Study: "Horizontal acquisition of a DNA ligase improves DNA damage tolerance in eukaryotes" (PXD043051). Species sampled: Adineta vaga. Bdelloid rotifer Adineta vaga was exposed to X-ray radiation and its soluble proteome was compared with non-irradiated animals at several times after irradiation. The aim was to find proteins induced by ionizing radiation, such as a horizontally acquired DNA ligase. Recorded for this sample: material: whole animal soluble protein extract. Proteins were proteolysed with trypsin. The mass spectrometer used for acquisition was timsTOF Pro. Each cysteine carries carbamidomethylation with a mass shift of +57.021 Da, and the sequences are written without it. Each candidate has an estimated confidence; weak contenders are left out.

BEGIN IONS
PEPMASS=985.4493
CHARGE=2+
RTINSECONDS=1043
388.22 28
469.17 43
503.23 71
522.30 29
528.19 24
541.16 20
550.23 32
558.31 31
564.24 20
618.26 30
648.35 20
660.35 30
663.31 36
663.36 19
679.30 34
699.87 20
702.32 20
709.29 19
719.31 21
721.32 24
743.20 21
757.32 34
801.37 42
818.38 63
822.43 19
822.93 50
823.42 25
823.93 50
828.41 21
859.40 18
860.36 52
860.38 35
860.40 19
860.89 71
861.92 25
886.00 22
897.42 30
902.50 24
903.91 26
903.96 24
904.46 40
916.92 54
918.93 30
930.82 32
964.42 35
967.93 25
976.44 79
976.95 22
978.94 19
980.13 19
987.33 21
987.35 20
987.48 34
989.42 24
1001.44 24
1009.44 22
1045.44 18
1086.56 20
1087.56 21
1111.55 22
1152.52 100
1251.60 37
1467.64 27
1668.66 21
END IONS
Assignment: HIHDDTVPEYDDETKR
Certainty: highly likely, 90%
Modifications: none
Molecular formula: C83H124N24O32
Error: +1.4 ppm
Bond coverage: 6 of 15
Observed mass: 1968.884 Da
Order not fixed by the main ion series: H3-D4, P8-R16
What each peak is: y9 1152.52; y10 1251.60; y12 1467.64; y14^2 860.38; y15^2 916.92; b4 503.23; b5 618.26; b6 719.31; b7 818.38; b8-H2O 897.42; precursor-H2O^2 976.44; precursor-NH3^2 976.95